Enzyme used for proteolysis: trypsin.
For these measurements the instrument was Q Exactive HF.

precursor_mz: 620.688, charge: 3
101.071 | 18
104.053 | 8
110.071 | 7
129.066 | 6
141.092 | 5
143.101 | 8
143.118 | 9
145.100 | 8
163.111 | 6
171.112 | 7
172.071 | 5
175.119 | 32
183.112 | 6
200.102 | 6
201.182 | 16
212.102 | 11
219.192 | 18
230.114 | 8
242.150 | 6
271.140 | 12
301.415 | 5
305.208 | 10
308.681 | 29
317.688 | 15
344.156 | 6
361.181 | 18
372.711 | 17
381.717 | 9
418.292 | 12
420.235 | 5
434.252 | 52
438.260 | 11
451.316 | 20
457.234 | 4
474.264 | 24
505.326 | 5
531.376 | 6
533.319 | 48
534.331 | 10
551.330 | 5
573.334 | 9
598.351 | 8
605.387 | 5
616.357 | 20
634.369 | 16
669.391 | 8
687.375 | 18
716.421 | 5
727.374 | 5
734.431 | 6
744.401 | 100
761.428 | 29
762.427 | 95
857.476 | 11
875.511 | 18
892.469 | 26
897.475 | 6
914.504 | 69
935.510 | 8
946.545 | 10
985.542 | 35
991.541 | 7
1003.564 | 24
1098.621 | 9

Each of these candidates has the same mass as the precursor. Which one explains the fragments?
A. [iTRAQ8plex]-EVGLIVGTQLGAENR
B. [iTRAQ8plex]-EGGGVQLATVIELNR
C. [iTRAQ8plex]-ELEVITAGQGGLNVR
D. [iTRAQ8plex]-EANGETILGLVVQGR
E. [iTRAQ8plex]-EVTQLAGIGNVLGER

E: [iTRAQ8plex]-EVTQLAGIGNVLGER. The b and y ion matches total 3 for A, 2 for B, 2 for C, 2 for D and 17 for E.

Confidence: 99%
Assignments: 101.071 imm(Q), 129.066 internal AG, 143.118 internal GI-CO, 171.112 internal GI, 172.071 internal GN, 175.119 y1, 212.102 internal TQ-H2O, 230.114 internal TQ, 242.150 internal QL, 271.140 internal GNV, 344.156 y3-NH3, 361.181 y3, 420.235 y8-H2O++, 434.252 b1, 457.234 y4-NH3, 474.264 y4, 505.326 a2, 533.319 b2, 573.334 y5, 616.357 b3-H2O, 634.369 b3, 687.375 y6, 727.374 y7-NH3, 734.431 a4, 744.401 y7, 762.427 b4, 857.476 y8, 875.511 b5, 897.475 y9-NH3, 914.504 y9, 946.545 b6, 985.542 y10, 1003.564 b7, 1098.621 y11
Apparently also in the isolation window: [iTRAQ8plex]-LIDDMVAQAM[Oxidation]K[iTRAQ8plex] (3+), giving 451.316 y1, 531.376 b2, 598.351 y2, 669.391 y3, 761.428 b4, 892.469 b5, 991.541 b6